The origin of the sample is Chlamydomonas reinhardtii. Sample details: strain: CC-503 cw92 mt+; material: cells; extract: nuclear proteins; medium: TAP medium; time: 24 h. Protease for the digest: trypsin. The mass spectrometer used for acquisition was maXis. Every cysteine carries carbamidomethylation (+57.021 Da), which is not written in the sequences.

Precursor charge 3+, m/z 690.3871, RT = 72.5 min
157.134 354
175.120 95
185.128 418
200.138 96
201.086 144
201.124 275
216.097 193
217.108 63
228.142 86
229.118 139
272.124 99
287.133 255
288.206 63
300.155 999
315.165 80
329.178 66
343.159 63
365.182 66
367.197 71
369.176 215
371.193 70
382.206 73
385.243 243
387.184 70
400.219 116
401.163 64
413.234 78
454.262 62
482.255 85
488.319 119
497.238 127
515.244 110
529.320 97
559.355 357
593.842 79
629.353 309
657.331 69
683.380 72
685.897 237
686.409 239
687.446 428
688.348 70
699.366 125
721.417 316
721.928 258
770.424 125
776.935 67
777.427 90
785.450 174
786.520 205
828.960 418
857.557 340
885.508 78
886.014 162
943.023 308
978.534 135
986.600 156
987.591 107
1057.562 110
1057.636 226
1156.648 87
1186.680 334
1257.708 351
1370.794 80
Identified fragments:
mz,ion
175.120,y_1
288.206,y_2
488.319,y_4
559.355,y_5
687.446,y_6
786.520,y_7
857.557,y_8
986.600,y_9
1057.636,y_10
529.320,y_10 2+
1186.680,y_11
593.842,y_11 2+
1257.708,y_12
629.353,y_12 2+
1370.794,y_13
685.897,y_13 2+
721.417,y_14 2+
785.450,y_15 2+
828.960,y_16 2+
885.508,y_17 2+
943.023,y_18 2+
978.534,y_19 2+
185.128,b_2
300.155,b_3
413.234,b_4
699.366,b_7
385.243,y_7-NH3 2+
776.935,y_15-NH3 2+
482.255,b_5-H2O
157.134,a_2
200.138,internal-KA
201.086,internal-AE
201.124,internal-LS
216.097,internal-SQ
229.118,internal-DL
272.124,internal-AEA
287.133,internal-SQA
371.193,internal-AEAV
387.184,internal-ADLS
400.219,internal-LSQA
401.163,internal-AEAE
886.014,y_17 2+ isotope
Call: LADLSQALAEAEAVKASLLR [0.99]
Modifications: none | Monoisotopic mass: 2068.1528 Da | Precursor error: -6.4 ppm | Explained intensity: 79% | Protein match: Uncharacterized protein (CHLRE_06g259100v5, A0A2K3DMK6) | Protein positions: 1075-1094 | Species: Chlamydomonas reinhardtii | Residues whose order the peaks leave open: S17-L18